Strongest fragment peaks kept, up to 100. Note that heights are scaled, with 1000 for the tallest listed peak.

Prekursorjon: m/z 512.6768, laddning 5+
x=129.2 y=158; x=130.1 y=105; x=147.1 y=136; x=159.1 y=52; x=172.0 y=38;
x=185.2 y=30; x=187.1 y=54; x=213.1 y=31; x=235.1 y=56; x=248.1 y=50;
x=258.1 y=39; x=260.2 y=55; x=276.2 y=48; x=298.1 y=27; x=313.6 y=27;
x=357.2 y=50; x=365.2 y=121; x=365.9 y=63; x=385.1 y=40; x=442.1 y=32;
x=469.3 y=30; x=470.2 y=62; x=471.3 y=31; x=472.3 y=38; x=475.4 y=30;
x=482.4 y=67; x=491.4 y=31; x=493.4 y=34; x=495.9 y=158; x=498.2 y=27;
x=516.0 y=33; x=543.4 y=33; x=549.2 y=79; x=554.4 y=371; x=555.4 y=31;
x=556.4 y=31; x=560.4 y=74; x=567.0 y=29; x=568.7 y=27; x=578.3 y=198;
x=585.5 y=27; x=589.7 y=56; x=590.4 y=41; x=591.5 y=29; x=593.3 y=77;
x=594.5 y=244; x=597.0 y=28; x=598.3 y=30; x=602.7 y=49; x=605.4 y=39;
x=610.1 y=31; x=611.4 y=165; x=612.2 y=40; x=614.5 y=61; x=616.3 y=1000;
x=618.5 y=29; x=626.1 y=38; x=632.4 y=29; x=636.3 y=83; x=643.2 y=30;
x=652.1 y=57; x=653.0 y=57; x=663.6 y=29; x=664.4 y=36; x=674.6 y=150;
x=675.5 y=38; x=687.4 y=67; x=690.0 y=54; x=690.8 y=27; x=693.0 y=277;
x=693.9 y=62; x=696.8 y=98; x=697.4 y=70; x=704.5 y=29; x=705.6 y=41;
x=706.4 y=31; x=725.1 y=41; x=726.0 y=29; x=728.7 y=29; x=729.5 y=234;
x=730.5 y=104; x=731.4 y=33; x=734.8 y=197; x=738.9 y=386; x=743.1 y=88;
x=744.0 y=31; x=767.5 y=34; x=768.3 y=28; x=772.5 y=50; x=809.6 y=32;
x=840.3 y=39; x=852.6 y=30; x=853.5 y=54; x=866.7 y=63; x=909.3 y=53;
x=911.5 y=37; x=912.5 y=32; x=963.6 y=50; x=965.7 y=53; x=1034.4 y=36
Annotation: 738.9 = y_19^3, 554.4 = y_14-18^3 or y_14-17^3, 693.0 = y_18^3, 729.5 = y_6, 734.8 = b_13^2, 611.4 = b_16^3, 129.2 = y_1-18, 147.1 = y_1, 365.2 = y_6^2, 730.5 = y_6 isotope, 696.8 = b_18^3, 636.3 = b_6-18 or y_16^3, 260.2 = y_2, 963.6 = y_8, 472.3 = y_4, 632.4 = y_5
Hits:
1) VSC(+57.02)HGLLDRDTLTKPHPC(+57.02)VLLK [99%]
Modifications: carbamidomethylation on C3 and carbamidomethylation on C18
Molecular formula: C111H187N33O32S2
Calculated monoisotopic mass: 2558.3461 Da
Matched intensity: 33%
Bond coverage: 9 of 21
Species: Mus musculus
Neutral mass: 2558.348 Da

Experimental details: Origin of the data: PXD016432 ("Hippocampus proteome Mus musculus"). Origin (species): Mus musculus. The peptides result from digestion with trypsin. Tandem mass spectra were obtained on Orbitrap Fusion ETD by means of HCD fragmentation. The fragment scans are low resolution (about ±0.5 m/z).